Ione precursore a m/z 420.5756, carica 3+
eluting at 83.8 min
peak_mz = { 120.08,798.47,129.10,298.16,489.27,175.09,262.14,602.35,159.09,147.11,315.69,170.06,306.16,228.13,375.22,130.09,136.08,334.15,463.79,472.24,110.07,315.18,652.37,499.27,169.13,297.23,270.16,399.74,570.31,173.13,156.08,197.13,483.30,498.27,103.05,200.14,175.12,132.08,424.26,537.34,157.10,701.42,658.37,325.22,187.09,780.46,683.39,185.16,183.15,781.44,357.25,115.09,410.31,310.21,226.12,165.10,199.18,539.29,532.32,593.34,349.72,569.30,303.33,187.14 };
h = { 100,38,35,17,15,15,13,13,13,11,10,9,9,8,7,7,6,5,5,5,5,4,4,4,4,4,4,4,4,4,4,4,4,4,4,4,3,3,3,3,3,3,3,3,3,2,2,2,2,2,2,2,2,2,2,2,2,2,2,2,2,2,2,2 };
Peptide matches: {"FWKPVLNLDK": "99%"}
Mods: none; Calculated monoisotopic mass: 1258.7074 Da; Explained intensity: 70%; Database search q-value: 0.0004; Precursor neutral mass: 1258.705 Da
Fragment annotation: 120.08: imm. F, 129.10: y(1)-H2O, 130.09: y(1)-NH3, 147.11: y(1), 159.09: imm. W, 169.13: PV-CO internal, 197.13: PV internal, 200.14: LN-CO internal, 228.13: LN internal, 262.14: y(2), 306.16: a(2), 310.21: PVL internal, 315.18: WK internal, 325.22: KPV internal, 334.15: b(2), 375.22: y(3), 399.74: y(7)^2, 424.26: PVLN internal, 463.79: y(8)^2, 472.24: y(4)-NH3, 489.27: y(4), 537.34: PVLNL internal, 602.35: y(5), 652.37: PVLNLD internal, 658.37: b(5), 701.42: y(6), 780.46: y(7)-H2O, 781.44: y(7)-NH3, 798.47: y(7)

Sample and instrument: The digesting enzyme was trypsin. The spectra were recorded with HCD fragmentation.